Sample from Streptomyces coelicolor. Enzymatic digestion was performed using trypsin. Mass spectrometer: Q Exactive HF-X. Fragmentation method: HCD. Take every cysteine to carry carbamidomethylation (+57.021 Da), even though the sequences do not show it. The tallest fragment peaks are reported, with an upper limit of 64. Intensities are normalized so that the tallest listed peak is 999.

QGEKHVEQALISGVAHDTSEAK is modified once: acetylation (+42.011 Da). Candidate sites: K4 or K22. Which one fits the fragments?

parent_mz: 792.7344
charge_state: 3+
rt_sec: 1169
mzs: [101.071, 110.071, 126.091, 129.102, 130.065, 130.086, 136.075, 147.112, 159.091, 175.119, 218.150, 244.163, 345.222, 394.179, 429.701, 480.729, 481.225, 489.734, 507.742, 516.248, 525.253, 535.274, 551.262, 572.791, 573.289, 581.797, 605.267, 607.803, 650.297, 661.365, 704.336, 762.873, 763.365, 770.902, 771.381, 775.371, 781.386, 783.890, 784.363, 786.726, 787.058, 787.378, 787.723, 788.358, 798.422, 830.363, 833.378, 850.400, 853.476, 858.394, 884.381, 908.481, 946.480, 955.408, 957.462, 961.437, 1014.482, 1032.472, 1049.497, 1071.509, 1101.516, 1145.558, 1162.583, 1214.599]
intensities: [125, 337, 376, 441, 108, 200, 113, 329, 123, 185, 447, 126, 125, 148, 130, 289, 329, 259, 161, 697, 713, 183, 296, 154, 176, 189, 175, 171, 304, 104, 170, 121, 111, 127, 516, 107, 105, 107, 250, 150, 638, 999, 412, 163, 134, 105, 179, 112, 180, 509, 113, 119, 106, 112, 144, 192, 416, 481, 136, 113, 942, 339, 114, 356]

Ion(s) b(9)++ at 525.253, y(8)+ at 858.394 and y(11)+ at 1101.516: match for K4, no match for K22. Assigned site K4: QGEK(+42.01)HVEQALISGVAHDTSEAK.

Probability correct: 99%
Assigned peaks: a(1)+ 101.071 | imm H 110.071 | imm K(ac)-NH3 126.091 | y(1)-H2O+ 129.102 | y(1)-NH3+ 130.086 | y(1)+ 147.112 | y(2)+ 218.150 | y(7)++ 394.179 | y(8)++ 429.701 | b(8)-H2O++ 480.729 | b(8)-NH3++ 481.225 | b(8)++ 489.734 | y(10)++ 507.742 | b(9)-H2O++ 516.248 | b(9)++ 525.253 | y(5)+ 535.274 | y(11)++ 551.262 | b(10)-H2O++ 572.791 | b(10)-H2O++ isotope 573.289 | b(10)++ 581.797 | b(5)-NH3+ 605.267 | y(12)++ 607.803 | y(6)+ 650.297 | b(6)-NH3+ 704.336 | p-H2O+++ 786.726 | p-NH3+++ 787.058 | b(7)-NH3+ 833.378 | b(7)+ 850.400 | y(8)+ 858.394 | y(18)++ 946.480 | y(9)+ 957.462 | b(8)-NH3+ 961.437 | y(10)+ 1014.482 | b(9)-NH3+ 1032.472 | b(9)+ 1049.497 | b(20)-NH3++ 1071.509 | y(11)+ 1101.516 | b(10)-NH3+ 1145.558 | b(10)+ 1162.583 | y(12)+ 1214.599